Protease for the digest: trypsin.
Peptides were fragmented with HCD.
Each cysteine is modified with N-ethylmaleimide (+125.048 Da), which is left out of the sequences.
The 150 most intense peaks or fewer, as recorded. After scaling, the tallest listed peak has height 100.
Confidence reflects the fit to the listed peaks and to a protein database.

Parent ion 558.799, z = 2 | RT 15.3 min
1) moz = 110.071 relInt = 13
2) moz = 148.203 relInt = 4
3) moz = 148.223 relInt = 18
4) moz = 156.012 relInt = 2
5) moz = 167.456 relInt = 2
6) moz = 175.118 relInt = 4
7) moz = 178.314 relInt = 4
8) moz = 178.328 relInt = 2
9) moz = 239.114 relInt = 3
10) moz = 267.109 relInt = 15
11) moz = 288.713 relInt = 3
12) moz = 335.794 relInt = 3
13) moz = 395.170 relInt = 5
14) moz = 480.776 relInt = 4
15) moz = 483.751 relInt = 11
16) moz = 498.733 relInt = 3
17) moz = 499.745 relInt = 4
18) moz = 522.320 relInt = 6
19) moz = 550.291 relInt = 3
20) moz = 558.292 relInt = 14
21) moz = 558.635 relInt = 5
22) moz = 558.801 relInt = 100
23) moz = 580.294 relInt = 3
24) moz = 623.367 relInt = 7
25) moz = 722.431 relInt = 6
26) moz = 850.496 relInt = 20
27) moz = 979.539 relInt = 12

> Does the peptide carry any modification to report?
Modifications to report: none.

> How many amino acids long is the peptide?
The peptide has 9 residues.

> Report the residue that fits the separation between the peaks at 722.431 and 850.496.
The two peaks differ by 128.065; this matches glutamine (Q), residue mass 128.059.

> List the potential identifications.
HEQVTPIHR
Confidence in the match: confident

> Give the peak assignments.
110.071 (immonium H), 175.118 (y(1)), 239.114 (a(2)), 267.109 (b(2)), 395.170 (b(3)), 522.320 (y(4)), 550.291 (precursor-NH3(2+)), 558.801 (precursor(2+)), 623.367 (y(5)), 722.431 (y(6)), 850.496 (y(7)), 979.539 (y(8))

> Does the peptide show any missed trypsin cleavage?
Missed sites: 0.

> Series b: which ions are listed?
b2 and b3.

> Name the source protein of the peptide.
threonine synthase (FGENESH: predicted gene_11.46, A0A0K3CJ45, Rhodotorula toruloides), residues 89 to 97; number of other genes with the same peptide: 3.

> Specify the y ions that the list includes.
y1, y4, y5, y6, y7 and y8.